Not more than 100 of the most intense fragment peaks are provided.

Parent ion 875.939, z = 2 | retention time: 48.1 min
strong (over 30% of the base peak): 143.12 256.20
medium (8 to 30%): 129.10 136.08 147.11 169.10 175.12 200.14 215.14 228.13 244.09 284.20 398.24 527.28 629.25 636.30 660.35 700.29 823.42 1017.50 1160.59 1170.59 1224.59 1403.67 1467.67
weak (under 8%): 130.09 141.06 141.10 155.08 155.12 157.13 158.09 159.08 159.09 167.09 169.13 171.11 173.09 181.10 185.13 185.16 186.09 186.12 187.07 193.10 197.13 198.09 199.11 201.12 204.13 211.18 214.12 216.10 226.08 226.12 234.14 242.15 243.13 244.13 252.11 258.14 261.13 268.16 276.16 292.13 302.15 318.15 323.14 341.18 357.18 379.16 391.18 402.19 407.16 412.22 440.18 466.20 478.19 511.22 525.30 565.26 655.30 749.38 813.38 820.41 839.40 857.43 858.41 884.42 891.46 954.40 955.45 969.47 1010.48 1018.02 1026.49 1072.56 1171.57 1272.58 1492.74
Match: [Carbamidomethyl]-IINEPTAAAIAYGM[Oxidation]DK, probability 90%
Calculated mass: 1749.8607 Da
Explained intensity: 68%
Cleavages seen: 12 of 15
Protein: BiP (Q41074)
Precursor neutral mass: 1749.863 Da
Order taken from the database: P5-T6, G13-D15
Explained peaks: a1 = 143.12; a2 = 256.20; IN-28 internal = 200.14; y1-18 = 129.10; y12-64 = 1160.59; imm Y = 136.08; y12 = 1224.59; b2 = 284.20; b3 = 398.24; y6 = 700.29; y14 = 1467.67; y14-64 = 1403.67; y6-64 = 636.30; b4 = 527.28; NE internal = 244.09; IN internal = 228.13; y5 = 629.25; y1 = 147.11; b1 = 171.11; AYG internal = 292.13; y8 = 884.42; y4 = 466.20; y5-64 = 565.26; NE-18 internal = 226.08; y9 = 955.45; y7 = 813.38; y9-64 = 891.46; y1-17 = 130.09; AI internal = 185.13; y8-64 = 820.41; PTAAA internal = 412.22; y4-64 = 402.19; PTAAAI internal = 525.30; y7-64 = 749.38; PT-18 internal = 181.10; INE internal = 357.18; TA internal = 173.09; AI-28 internal = 157.13; PTAA internal = 341.18; NE-28 internal = 216.10; y2-18 = 244.13; y10 = 1026.49; PT internal = 199.11; AAA internal = 214.12; TA-18 internal = 155.08

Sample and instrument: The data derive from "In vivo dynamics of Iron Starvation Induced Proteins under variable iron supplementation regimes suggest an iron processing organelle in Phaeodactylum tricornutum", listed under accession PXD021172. The sample material stems from Phaeodactylum tricornutum. Recorded for this sample: material: cells. Proteins were cut into peptides with trypsin. Instrument: Q Exactive Plus.